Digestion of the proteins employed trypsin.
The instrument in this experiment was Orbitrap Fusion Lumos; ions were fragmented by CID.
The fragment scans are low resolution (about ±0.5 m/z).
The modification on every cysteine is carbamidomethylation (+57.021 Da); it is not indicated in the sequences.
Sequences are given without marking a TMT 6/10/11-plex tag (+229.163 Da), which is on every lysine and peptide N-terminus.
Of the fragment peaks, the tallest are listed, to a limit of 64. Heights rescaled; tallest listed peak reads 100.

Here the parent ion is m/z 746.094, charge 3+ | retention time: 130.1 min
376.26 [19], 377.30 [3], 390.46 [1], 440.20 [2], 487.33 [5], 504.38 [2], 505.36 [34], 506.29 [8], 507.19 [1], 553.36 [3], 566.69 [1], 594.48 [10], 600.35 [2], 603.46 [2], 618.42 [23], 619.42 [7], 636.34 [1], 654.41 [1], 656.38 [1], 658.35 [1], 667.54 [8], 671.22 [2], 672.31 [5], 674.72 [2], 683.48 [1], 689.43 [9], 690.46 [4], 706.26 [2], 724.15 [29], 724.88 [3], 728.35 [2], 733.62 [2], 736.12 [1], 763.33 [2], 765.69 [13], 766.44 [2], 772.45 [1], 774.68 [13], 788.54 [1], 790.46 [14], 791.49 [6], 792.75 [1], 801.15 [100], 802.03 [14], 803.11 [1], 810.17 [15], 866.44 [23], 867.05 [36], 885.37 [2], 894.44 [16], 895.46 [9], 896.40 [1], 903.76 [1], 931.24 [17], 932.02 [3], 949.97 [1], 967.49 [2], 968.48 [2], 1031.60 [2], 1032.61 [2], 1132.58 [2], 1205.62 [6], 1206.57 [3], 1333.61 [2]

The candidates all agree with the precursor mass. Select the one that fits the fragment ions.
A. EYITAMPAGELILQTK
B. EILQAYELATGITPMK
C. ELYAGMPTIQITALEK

Candidate C, ELYAGMPTIQITALEK. Counting the matched b and y ions gives 3 for A, 2 for B and 15 for C.

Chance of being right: 99%
Peak annotations:
376.26 y1
377.30 y1 13C
487.33 y2-18
505.36 y2
506.29 y2 13C
594.48 b9-18^2+
603.46 b9^2+
618.42 y3
619.42 y3 13C
667.54 b10^2+
689.43 y4
690.46 y4 13C
724.15 b11^2+
728.35 y11-18^2+
765.69 b12-18^2+ or y12^2+
774.68 b12^2+
790.46 y5
791.49 y5 13C
801.15 b13-18^2+ or y13^2+
810.17 b13^2+
866.44 b14^2+ or a6
894.44 b6
895.46 b6 13C
931.24 b15^2+ or y15-17^2+
1031.60 y7
1032.61 y7 13C
1205.62 b9
1206.57 b9 13C